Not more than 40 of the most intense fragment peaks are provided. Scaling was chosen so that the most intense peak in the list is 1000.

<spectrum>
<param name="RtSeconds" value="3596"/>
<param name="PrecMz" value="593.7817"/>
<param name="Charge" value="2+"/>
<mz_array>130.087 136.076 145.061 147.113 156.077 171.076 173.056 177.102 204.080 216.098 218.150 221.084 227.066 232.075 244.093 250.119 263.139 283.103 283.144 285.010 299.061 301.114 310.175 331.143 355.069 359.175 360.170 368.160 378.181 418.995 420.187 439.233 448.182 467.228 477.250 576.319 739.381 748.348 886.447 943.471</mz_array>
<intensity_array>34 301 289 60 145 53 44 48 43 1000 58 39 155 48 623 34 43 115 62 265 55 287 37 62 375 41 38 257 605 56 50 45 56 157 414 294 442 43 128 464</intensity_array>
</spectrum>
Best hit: [+57.0215]-DAGFYVVC[+57.0215]AK
Conf.: likely, 70%
Other possibilities: D[+57.0215]AGFYVVC[+57.0215]AK - long shot, 15%
Protein: Titin (Ttn, A2ASS6); Neutral mass: 1185.549 Da
Peak annotations for the leading candidate:
- 130.087: y1-NH3
- 136.076: immonium Y
- 145.061: a1
- 147.113: y1
- 173.056: b1
- 204.080: int. C[+57.0215]A-CO
- 216.098: a2
- 218.150: y2
- 232.075: int. C[+57.0215]A
- 244.093: b2
- 263.139: int. YV
- 283.103: b3-H2O
- 301.114: b3
- 331.143: int. VC[+57.0215]A
- 359.175: int. VVC[+57.0215]
- 360.170: y3-H2O
- 368.160: int. GFY
- 378.181: y3
- 420.187: a4
- 448.182: b4
- 467.228: int. GFYV
- 477.250: y4
- 576.319: y5
- 739.381: y6
- 886.447: y7
- 943.471: y8

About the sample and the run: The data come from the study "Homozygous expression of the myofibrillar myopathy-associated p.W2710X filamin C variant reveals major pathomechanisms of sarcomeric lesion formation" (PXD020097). Sample from Mus musculus. The sample: material: soleus muscle fiber sarcoplasm, laser-microdissected; extract: tryptic digest. Enzymatic digestion was performed using trypsin. MS/MS acquired on Q Exactive.